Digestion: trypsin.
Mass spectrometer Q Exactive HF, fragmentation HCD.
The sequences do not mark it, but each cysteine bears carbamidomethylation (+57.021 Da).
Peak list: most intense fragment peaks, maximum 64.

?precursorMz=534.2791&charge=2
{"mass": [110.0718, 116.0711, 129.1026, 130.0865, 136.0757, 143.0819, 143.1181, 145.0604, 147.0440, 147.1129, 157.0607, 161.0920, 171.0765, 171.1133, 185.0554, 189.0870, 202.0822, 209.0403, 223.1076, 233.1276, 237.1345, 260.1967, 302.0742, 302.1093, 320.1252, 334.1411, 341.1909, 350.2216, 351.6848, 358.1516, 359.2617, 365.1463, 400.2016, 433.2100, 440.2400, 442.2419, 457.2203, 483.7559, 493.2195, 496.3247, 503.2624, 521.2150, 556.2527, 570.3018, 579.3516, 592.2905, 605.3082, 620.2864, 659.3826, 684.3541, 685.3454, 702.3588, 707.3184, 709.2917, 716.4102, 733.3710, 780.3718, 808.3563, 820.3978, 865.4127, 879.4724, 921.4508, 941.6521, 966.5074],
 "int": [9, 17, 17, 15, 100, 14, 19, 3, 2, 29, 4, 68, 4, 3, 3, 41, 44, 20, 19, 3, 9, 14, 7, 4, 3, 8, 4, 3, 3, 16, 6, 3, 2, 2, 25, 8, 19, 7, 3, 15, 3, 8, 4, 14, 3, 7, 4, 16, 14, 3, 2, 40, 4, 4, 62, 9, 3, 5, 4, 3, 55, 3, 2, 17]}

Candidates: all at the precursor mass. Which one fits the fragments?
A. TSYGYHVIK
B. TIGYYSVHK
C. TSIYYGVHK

A, that is, TSYGYHVIK.

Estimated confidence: 99%
Peak assignments:
m/z 136.0757: imm Y
m/z 161.0920: a2
m/z 716.4102: y6
m/z 879.4724: y7
m/z 189.0870: b2
m/z 147.1129: y1
m/z 440.2400: y7(2+)
m/z 457.2203: int(GYHV)
m/z 966.5074: y8
m/z 129.1026: y1-H2O
m/z 358.1516: int(GYH)
m/z 496.3247: y4
m/z 130.0865: y1-NH3
m/z 260.1967: y2
m/z 659.3826: y5
m/z 110.0718: imm H
m/z 237.1345: int(HV)
m/z 334.1411: b3-H2O
m/z 521.2150: int(YGYH)
m/z 483.7559: y8(2+)
m/z 359.2617: y3
m/z 808.3563: b7
m/z 709.2917: b6
m/z 171.0765: b2-H2O
m/z 350.2216: int(HVI)
m/z 780.3718: a7
m/z 921.4508: b8